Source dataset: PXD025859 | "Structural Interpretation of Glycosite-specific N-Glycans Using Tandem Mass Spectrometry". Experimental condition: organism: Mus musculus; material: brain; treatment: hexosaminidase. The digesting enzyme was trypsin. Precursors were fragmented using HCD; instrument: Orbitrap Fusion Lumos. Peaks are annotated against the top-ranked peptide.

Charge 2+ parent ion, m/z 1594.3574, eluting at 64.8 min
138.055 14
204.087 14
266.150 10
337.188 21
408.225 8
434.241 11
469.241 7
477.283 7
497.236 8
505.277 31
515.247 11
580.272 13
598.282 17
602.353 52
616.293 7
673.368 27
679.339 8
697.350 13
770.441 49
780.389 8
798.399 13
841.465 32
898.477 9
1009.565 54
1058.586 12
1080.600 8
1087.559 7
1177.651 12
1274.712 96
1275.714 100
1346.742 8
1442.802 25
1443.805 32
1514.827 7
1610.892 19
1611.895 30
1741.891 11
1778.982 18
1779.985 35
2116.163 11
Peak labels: 602.353 [y6], 770.441 [y8 +PA], 1009.565 [y11 +PAA], 1080.600 [y12 +A], 1177.651 [y13 +P], 1274.712 [y14 +P], 1442.802 [y16 +PA], 1610.892 [y18 +PA], 1778.982 [y20 +PA], 515.247 [b6], 616.293 [b7 +T], 497.236 [b6-H2O], 598.282 [b7-H2O], 697.350 [b8-H2O], 798.399 [b9-H2O], 266.150 [PPA internal], 337.188 [PPAA internal], 408.225 [PAAPA internal], 434.241 [PPAAP internal], 505.277 [PPAAPA internal], 1275.714 [y14 13C], 1443.805 [y16 13C], 1611.895 [y18 13C], 1779.985 [y20 13C]
Candidate sequences: {"EAASGVTVTVTGPPAAPAPAPAPPAPAAPAPGTLSK": 0.90}
Mods: none
Chemical formula: C143H231N37O45
Calculated mass: 3186.6925 Da
Matched intensity: 78%
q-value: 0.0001
Stretches of unproven order: E1-V6, V8-A16, P17-A18, P19-A20, P21-A22, P26-A28, P29-A30, P31-K36